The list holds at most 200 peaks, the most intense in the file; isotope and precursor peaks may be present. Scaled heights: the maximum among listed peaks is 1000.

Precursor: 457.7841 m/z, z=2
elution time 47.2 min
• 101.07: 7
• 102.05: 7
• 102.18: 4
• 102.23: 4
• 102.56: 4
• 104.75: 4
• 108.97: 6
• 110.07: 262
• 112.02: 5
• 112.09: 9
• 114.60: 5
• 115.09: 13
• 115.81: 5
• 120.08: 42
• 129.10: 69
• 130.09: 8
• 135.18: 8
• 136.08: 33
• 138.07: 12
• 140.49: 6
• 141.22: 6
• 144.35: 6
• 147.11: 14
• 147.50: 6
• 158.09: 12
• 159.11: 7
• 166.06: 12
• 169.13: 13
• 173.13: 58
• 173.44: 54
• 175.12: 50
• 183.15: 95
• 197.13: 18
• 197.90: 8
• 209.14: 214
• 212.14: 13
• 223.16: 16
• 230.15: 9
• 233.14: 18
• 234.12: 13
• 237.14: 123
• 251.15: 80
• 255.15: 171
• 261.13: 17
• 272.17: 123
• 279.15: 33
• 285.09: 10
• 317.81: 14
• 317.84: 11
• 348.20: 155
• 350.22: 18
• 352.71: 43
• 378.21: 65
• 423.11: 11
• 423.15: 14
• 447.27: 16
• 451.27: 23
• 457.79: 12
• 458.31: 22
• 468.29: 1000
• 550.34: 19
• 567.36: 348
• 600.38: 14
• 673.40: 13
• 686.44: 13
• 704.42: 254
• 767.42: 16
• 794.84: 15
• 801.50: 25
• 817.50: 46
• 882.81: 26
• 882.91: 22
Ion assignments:
y1 +R	175.12
y2 +P	272.17
y4 +PV	468.29
y5 +V	567.36
y6 +H	704.42
y6 2+	352.71
y7 +L	817.50
b3 +PLH	348.20
b4 +V	447.27
y1-NH3	158.09
y2-NH3	255.15
y4-NH3	451.27
y5-NH3	550.34
a2	183.15
internal VP-CO	169.13
internal VP	197.13
internal HV-CO	209.14
internal LH-CO	223.16
internal HV	237.14
internal LH	251.15
internal LHV	350.22
imm. H	110.07
imm. R-NH3	112.09
Plausible peptides:
#1 PLHVPVPR	0.99
PTMs: none; Theoretical neutral mass: 913.5498 Da; Precursor error: +4.2 ppm; Matched intensity: 79%; Backbone bonds with an ion: 6 of 7; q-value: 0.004; Source protein: Transcription factor ETV6 (ETV6, P41212); Organism: Homo sapiens

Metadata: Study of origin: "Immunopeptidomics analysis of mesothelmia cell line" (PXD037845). Species of origin: Homo sapiens. Protease: none. Analysis was carried out on Orbitrap Fusion.